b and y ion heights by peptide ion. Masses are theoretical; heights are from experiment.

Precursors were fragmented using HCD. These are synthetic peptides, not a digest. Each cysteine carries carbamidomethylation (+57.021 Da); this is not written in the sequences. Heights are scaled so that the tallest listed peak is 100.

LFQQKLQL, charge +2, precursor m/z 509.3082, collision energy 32
132.102 70 y1
260.160 23 y2
261.160 85 b2
373.245 100 y3
379.232 14 y6^2
389.218 36 b3
452.766 16 y7^2
501.340 78 y4
517.277 21 b4
629.398 78 y5
645.372 42 b5
757.457 99 y6
758.456 63 b6
886.515 23 b7
904.525 44 y7

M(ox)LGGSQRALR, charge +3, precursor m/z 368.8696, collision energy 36
175.119 100 y1
258.174 5 y4^2
261.127 3 b2
288.203 22 y2
322.204 8 y5^2
359.240 44 y3
365.720 13 y6^2
394.230 16 y7^2
422.741 86 y8^2
479.283 19 y9^2

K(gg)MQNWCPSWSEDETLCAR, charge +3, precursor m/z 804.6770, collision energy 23
374.186 9 b2
401.687 9 b5^2
406.187 14 y3
502.244 12 b3
519.271 12 y4
616.287 12 b4
620.318 14 y5
633.775 16 y10^2
725.817 100 y12^2
749.361 13 y6
802.366 30 b5
805.832 31 y13^2
864.388 49 y7
947.380 14 b14^2
962.397 77 b6
993.431 28 y8
1080.463 67 y9
1146.482 18 b8
1266.542 12 y10
1332.561 9 b9
1353.574 15 y11
1450.627 30 y12

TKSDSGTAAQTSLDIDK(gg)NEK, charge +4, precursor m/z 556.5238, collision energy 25
147.113 11 y1
230.150 17 b2
339.159 15 b7^2
374.677 26 b8^2
390.198 9 y3
410.196 29 b9^2
430.727 12 y6^2
432.209 6 b4
468.904 17 y11^3
474.225 16 b10^2
488.241 16 y7^2
492.583 7 y12^3
516.262 10 y13^3
519.241 11 b5
524.749 16 b11^2
544.783 19 y8^2
576.262 16 b6
588.299 33 y9^2
632.336 14 y4
638.823 100 y10^2
665.315 8 y18^3
677.310 53 b7
682.320 17 b14^2
702.852 75 y11^2
738.370 60 y12^2
738.862 50 b15^2
747.363 46 y5
748.347 88 b8
773.889 22 y13^2
819.384 27 b9
860.447 18 y6
947.443 9 b10
975.474 29 y7
1175.590 9 y9

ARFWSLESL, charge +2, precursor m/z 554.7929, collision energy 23
132.102 18 y1
219.134 67 y2
228.146 2 b2
348.177 8 y3
375.214 1 b3
381.208 1 b6^2
445.730 11 b7^2
461.261 2 y4
489.246 13 b8^2
548.293 3 y5
561.293 12 b4
648.325 11 b5
761.409 36 b6
890.452 100 b7
977.484 32 b8